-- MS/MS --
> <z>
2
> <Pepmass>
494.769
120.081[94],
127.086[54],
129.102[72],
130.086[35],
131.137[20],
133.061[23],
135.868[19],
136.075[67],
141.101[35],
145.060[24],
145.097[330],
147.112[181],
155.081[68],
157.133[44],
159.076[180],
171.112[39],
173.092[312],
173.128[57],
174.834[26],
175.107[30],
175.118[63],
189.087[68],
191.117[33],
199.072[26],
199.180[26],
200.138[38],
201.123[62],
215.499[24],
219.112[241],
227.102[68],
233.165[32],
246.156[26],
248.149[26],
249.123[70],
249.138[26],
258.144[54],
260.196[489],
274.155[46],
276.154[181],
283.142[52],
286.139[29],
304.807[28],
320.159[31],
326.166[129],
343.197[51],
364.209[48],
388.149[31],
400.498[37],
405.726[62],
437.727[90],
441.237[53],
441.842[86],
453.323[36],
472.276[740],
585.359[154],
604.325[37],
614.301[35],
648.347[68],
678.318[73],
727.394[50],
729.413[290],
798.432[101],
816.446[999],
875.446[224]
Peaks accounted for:
147.112 → y(1)
260.196 → y(2)
472.276 → y(4)
585.359 → y(5)
729.413 → y(7)
816.446 → y(8)
173.092 → b(2)
129.102 → y(1)-H2O
130.086 → y(1)-NH3
798.432 → y(8)-H2O
155.081 → b(2)-H2O
145.097 → a(2)
145.060 → internal-SG
173.128 → internal-SL-CO
189.087 → internal-TS
201.123 → internal-SL
258.144 → internal-GSL
Candidate sequences:
1. ATSGSLPDLK - confident
Mods: none | Elemental formula: C42H73N11O16 | Explained intensity: 59% | Neutral mass: 987.523 Da | Order taken from the database: A1-T2, G4-S5, P7-D8

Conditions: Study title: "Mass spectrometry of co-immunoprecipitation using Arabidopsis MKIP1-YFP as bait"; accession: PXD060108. The sample was prepared from Arabidopsis thaliana. Soluble leaf proteins immunoprecipitated with anti-YFP µMACS beads; TCA precipitation, microwave trypsin digestion, optional Phoenix cleanup; nanoAcquity C18 90-min gradient, Q Exactive DDA top12 HCD; MaxQuant. Cleavage enzyme: trypsin. Acquired on Q Exactive. These are deconvoluted peaks, so an ion of higher charge, the precursor included, can appear at its 1+ m/z.